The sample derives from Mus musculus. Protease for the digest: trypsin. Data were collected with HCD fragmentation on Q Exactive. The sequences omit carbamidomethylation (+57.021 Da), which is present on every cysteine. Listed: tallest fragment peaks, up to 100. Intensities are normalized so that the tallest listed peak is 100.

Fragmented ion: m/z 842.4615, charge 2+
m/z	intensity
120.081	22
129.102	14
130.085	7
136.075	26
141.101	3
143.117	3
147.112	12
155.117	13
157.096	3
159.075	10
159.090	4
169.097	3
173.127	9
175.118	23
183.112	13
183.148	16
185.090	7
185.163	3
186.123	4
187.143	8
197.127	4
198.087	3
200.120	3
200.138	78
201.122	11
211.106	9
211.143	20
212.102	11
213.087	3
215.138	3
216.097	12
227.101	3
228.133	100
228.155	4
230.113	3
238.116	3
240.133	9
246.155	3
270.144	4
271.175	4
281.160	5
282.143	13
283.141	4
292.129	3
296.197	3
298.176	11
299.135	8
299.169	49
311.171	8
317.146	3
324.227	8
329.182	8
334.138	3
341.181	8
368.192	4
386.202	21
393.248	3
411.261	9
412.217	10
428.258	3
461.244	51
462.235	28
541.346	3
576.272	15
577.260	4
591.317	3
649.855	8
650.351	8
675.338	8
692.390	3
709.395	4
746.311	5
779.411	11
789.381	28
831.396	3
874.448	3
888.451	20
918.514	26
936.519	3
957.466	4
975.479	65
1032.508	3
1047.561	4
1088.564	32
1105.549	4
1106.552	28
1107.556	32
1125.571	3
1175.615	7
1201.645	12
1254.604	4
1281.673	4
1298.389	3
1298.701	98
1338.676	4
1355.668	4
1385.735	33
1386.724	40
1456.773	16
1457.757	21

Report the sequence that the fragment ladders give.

The precursor appears at m/z 842.4615 with charge 2+; its neutral mass is 1682.908 Da.

y ions, from the C-terminus, starting at water plus a proton (19.018):
y1 175.118: +156.100 = R
y? 461.244: +286.126 = residues not identified by this step
y? 576.272: +115.028 = D
y? 675.338: +99.066 = V
y? 789.381: +114.043 = N
y? 888.451: +99.070 = V
y? 975.479: +87.028 = S
y? 1088.564: +113.085 = L/I
y? 1201.645: +113.081 = L/I
y? 1298.701: +97.056 = P
y? 1385.735: +87.034 = S
y? 1456.773: +71.038 = A
Taking the last y ion from MH+ leaves 227.14 = a gap consistent with A + R, or L/I + N, or Q + V

From the N-terminus, the b series, with one proton (1.007) as its origin:
b2 228.133: +227.126 = a gap consistent with A + R, or L/I + N, or Q + V
b3 299.169: +71.036 = A
b4 386.202: +87.033 = S

What the steps support is [227.126 Da]ASPLLSVNVD[286.126 Da]R; they leave the rest open. L stands for leucine or isoleucine, which have the same mass.

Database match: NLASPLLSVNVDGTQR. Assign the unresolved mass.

NL weighs 227.127, for the gap of 227.126.
GTQ weighs 286.128, for the gap of 286.126.
The whole peptide comes to 1682.895 Da, against 1682.908 measured.

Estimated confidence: probable
Fragment assignments: b2 228.133, y12 1298.701, a2 200.138, y9 975.479, y4 461.244, b3 299.169, y13 1385.735, y10 1088.564, y7 789.381, y1 175.118, b4 386.202, int PL 211.143, y8 888.451, y14 1456.773, int PL-CO 183.148, y5 576.272, int LS-H2O 183.112, b3-NH3 282.143, y11 1201.645, int TQ-H2O 212.102, int LS 201.122, int SPL 298.176, int AS 159.075, int SPLL 411.261, int LS-CO 173.127, b2-NH3 211.106, y12++ isotope 650.351, int PLL 324.227, y6 675.338, y12++ 649.855, int SP 185.090, b3-H2O 281.160, y12-NH3 1281.673, y9-H2O 957.466, b4-H2O 368.192, a3 271.175, b7-NH3 692.390, int SP-CO 157.096, int TQ 230.113